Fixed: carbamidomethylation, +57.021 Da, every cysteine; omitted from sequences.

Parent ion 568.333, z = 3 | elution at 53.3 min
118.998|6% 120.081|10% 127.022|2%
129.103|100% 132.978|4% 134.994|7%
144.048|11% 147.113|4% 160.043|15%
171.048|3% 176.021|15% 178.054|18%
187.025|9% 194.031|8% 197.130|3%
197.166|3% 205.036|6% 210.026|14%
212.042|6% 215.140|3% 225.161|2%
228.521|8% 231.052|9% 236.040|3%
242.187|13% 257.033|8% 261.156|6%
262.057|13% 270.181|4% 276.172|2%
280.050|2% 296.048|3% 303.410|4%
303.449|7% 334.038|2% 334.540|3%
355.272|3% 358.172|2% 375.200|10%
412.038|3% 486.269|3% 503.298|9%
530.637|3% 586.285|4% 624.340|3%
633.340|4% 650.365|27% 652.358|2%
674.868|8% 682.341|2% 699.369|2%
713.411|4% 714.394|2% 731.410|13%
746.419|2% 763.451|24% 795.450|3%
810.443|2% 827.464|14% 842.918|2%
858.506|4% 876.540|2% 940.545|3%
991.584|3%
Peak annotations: [(129.103, "y1-H2O"), (650.365, "y5"), (763.451, "y6"), (827.464, "b7"), (242.187, "b2"), (731.410, "y12++"), (375.200, "y3"), (120.081, "F immonium"), (503.298, "y4"), (674.868, "y11++"), (261.156, "y2"), (713.411, "b6"), (633.340, "y5-NH3"), (147.113, "y1"), (624.340, "y10++"), (486.269, "y4-NH3"), (795.450, "y13++"), (940.545, "b8"), (355.272, "b3"), (530.637, "y13+++"), (810.443, "b7-NH3"), (746.419, "y6-NH3"), (876.540, "y7"), (358.172, "y3-NH3"), (225.161, "b2-NH3")]
Suggested sequence: LKLTEQNIIFKNNK
Confidence: near certain, 99%
Modifications: none
Matched intensity: 55%
Backbone bonds with an ion: 12 of 13
Species: Drosophila virilis
Neutral mass: 1701.977 Da
Stretches of unproven order: E5-Q6

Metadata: Taxonomy: Drosophila virilis. Experimental condition: treatment: FLAG-only control pull-down; extract: anti-FLAG affinity purification, on-bead tryptic digest. The proteins were cleaved with trypsin. Spectra from Q Exactive HF, fragmentation method HCD.